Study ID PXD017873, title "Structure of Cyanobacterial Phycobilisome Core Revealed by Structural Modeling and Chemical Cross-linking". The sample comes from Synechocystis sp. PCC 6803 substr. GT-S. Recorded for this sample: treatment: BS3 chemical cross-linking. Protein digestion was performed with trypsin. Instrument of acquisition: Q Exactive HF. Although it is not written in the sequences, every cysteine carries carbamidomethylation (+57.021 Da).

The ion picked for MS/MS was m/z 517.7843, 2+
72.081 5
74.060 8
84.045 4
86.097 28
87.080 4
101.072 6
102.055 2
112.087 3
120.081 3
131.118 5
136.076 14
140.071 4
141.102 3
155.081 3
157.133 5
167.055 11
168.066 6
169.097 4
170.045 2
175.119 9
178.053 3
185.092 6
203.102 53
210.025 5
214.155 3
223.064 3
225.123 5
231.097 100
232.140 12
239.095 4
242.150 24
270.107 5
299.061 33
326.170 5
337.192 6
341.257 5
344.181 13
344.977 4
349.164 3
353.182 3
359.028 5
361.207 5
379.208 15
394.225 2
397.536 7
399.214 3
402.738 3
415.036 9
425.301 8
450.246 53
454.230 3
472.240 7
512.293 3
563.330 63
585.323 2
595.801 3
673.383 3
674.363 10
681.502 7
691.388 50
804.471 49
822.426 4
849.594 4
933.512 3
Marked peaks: 74.06 a1+ | 84.05 imm. E-H2O | 86.10 imm. L/I | 101.07 imm. Q | 102.06 imm. E | 112.09 imm. R-NH3 | 120.08 imm. F | 175.12 y1+ | 203.10 a2+ | 214.16 internal-LQ-CO | 231.10 b2+ | 232.14 y2+ | 242.15 internal-LQ | 326.17 b3-H2O+ | 344.18 b3+ | 379.21 y3+ | 394.23 y7-NH3++ | 402.74 y7++ | 450.25 y4+ | 454.23 b4-H2O+ | 472.24 b4+ | 563.33 y5+ | 585.32 b5+ | 674.36 y6-NH3+ | 691.39 y6+ | 804.47 y7+ | 933.51 y8+
Suggested sequence: TELQIAFGR
Assignment confidence: 0.99
PTMs: none | Intensity explained: 72% | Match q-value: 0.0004 | Species: Synechocystis sp. | Neutral mass: 1033.554 Da | Order taken from the database: none